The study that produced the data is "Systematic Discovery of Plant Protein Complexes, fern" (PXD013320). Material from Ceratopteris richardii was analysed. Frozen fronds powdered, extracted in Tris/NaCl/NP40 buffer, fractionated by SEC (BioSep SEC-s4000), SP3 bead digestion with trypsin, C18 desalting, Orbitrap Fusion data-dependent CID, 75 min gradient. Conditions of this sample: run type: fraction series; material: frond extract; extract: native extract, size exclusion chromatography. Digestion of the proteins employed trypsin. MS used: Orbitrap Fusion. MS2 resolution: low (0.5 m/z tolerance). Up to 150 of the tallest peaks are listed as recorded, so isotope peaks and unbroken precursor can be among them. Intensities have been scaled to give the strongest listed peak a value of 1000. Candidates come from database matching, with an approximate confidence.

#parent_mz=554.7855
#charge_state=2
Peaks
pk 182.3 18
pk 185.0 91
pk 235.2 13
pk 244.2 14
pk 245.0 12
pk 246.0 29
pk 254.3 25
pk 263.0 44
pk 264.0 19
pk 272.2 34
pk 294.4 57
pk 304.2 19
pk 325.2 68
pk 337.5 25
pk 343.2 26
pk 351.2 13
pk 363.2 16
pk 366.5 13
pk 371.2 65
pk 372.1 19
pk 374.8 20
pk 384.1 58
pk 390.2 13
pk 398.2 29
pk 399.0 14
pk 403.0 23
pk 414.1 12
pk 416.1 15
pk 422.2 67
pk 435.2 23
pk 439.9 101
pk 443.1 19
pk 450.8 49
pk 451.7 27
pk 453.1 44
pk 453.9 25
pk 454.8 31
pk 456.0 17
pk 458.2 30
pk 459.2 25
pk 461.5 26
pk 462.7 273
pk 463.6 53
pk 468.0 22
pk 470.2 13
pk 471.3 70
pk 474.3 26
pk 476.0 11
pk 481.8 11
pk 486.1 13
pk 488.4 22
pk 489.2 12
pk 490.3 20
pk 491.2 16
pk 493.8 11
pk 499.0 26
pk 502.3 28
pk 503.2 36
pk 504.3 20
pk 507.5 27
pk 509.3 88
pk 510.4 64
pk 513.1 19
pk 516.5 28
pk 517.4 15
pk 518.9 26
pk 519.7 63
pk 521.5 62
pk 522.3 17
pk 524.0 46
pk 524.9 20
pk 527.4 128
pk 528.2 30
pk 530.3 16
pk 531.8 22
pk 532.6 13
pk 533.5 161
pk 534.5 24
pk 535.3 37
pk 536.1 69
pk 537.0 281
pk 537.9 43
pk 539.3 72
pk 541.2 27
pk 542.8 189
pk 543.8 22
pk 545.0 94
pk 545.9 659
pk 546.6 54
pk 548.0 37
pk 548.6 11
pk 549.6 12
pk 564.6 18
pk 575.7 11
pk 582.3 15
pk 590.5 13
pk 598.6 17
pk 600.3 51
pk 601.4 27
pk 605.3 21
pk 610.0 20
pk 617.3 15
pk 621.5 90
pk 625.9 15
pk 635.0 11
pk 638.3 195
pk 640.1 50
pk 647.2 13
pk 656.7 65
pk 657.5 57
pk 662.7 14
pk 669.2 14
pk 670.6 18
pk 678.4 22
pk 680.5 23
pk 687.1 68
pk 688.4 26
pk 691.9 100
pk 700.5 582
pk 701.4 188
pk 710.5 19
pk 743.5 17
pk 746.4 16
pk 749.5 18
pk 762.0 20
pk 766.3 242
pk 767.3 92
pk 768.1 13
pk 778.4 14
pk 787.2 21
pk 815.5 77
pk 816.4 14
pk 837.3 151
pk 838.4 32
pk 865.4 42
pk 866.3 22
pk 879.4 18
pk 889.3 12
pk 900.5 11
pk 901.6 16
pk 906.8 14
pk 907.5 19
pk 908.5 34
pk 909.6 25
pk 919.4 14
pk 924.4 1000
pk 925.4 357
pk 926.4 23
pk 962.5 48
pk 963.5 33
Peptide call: AISAQESGAFK (99%)
Molecular formula: C48H77N13O17
Matched intensity: 42%
Cleavages seen: 8 of 10
Protein: Acetyl-CoA C-acetyltransferase (KP509_21G051500, A0A8T2SBC1)
Protein's organism: Ceratopteris richardii
Measured neutral mass: 1107.556 Da
What each peak is: {"185.0": "b2", "272.2": "b3", "325.2": "b4-H2O", "343.2": "b4", "422.2": "y4", "462.7": "y9++", "471.3": "b5", "509.3": "y5", "545.9": "parent-H2O++", "600.3": "b6", "638.3": "y6", "766.3": "y7", "767.3": "y7 13C", "815.5": "b9", "816.4": "b9 13C", "837.3": "y8", "838.4": "y8 13C", "924.4": "y9", "925.4": "y9 13C", "962.5": "b10", "963.5": "b10 13C"}